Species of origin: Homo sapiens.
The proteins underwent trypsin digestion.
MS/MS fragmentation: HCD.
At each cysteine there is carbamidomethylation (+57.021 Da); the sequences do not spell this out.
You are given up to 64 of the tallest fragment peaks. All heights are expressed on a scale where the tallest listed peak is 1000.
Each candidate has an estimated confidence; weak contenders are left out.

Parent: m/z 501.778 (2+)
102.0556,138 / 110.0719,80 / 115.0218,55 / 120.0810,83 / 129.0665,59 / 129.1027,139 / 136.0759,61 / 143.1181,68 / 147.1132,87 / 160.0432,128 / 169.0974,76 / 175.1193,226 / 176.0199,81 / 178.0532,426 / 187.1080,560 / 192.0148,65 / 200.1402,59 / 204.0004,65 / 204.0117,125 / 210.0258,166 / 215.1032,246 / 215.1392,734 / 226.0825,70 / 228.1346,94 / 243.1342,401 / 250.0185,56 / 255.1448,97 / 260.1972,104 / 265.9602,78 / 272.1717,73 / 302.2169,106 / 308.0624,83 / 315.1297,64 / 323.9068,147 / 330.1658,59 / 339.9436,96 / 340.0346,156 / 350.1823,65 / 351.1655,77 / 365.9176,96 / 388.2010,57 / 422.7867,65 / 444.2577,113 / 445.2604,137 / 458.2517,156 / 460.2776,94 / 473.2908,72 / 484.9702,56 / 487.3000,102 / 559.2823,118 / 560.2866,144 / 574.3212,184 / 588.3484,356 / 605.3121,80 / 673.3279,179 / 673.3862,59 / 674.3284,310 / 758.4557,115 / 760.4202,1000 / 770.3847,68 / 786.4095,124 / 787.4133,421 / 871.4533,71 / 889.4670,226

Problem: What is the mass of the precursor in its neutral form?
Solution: Mass (neutral) 1001.541 Da, computed as (m/z − 1.00728) × 2.

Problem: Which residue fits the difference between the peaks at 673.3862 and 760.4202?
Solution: Gap of 87.0340 observed, consistent with residue mass 87.0320 for serine (S).

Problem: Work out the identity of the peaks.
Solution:
| m/z | ion |
|---|---|
| 147.1132 | y1 |
| 260.1972 | y2 |
| 460.2776 | y4 |
| 574.3212 | y5 |
| 673.3862 | y6 |
| 760.4202 | y7 |
| 889.4670 | y8 |
| 243.1342 | b2 |
| 330.1658 | b3 |
| 129.1027 | y1-H2O |
| 871.4533 | y8-H2O |
| 215.1392 | a2 |
| 315.1297 | internal-NAE |
| 102.0556 | imm E |

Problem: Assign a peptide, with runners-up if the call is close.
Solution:
1. LESVNAELK: 99%
Probable co-eluting peptide: DVLNDTAPR (2+), giving y1 175.1193, b2 215.1032, y2 272.1717, y4 444.2577, y5 559.2823, y6 673.3279, y7 786.4095